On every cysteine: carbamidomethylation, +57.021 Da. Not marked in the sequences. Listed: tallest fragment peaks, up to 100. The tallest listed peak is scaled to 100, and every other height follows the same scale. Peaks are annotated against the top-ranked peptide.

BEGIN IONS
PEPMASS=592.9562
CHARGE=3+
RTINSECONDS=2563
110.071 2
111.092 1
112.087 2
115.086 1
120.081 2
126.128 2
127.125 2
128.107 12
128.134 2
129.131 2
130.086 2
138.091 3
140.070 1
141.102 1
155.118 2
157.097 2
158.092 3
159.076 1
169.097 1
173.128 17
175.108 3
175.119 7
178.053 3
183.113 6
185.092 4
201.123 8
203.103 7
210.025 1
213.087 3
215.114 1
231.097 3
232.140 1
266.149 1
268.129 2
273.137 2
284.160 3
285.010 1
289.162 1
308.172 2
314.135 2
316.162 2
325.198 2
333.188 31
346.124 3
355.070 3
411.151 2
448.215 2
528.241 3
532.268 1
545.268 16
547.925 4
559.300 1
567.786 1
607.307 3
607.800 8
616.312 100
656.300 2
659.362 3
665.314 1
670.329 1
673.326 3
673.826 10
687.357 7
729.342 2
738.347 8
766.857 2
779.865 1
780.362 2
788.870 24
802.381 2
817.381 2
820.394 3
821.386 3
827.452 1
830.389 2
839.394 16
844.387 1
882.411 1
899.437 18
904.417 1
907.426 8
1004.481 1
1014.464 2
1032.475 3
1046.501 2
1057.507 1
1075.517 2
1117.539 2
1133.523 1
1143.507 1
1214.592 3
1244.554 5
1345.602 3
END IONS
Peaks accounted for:
112.087	imm R-NH3
120.081	imm F
141.102	internal PA-CO
158.092	y1-NH3
159.076	internal TG
169.097	internal PA
173.128	a2
175.108	internal TT-CO
175.119	y1
183.113	b2-H2O
185.092	internal DP-CO
201.123	b2
203.103	internal TT
213.087	internal DP
215.114	y2-NH3
231.097	internal TE
232.140	y2
273.137	y5++
284.160	b3-H2O
314.135	internal PDT
316.162	y3-NH3
325.198	internal PAR
333.188	y3
346.124	internal TED
448.215	y4
528.241	y5-NH3
532.268	y9++
545.268	y5
559.300	internal PARSF
567.786	y10++
607.307	y11-H2O++
616.312	y11++
656.300	y6-NH3
673.326	y6
673.826	y12++
687.357	internal PARSFQ
729.342	y13-H2O++
738.347	y13++
779.865	y14-H2O++
780.362	y14-NH3++
788.870	y14++
802.381	y7-H2O
820.394	y7
830.389	y15-H2O++
839.394	y15++
907.426	y8
1046.501	y9-NH3
1117.539	y10-NH3
ID: VTTEDPARSFQPDTGR
ID confidence: 99%
Modifications: none; Formula: C74H117N23O28; Calculated mass: 1775.8438 Da; Precursor mass error: +1.6 ppm; Share of listed intensity explained: 73%; Bonds covered: 15 of 15

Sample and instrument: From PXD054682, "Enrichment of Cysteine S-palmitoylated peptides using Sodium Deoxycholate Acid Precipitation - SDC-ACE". Species in the dataset: Acyrthosiphon pisum and Mus musculus. The sample: material: tissue membrane protein fraction (pooled TMT mix of six tissues); tmt channels: kidney, heart, brain, liver, brown adipose tissue, white adipose tissue (2 replicates each), tissue mixture; extract: SDC-ACE enriched de-palmitoylated peptides; method: TMTpro labelling, high pH RP fractionation, Orbitrap Exploris 480, HCD; fraction: high pH fraction 03. The digestion used trypsin. Method used for fragmentation: HCD.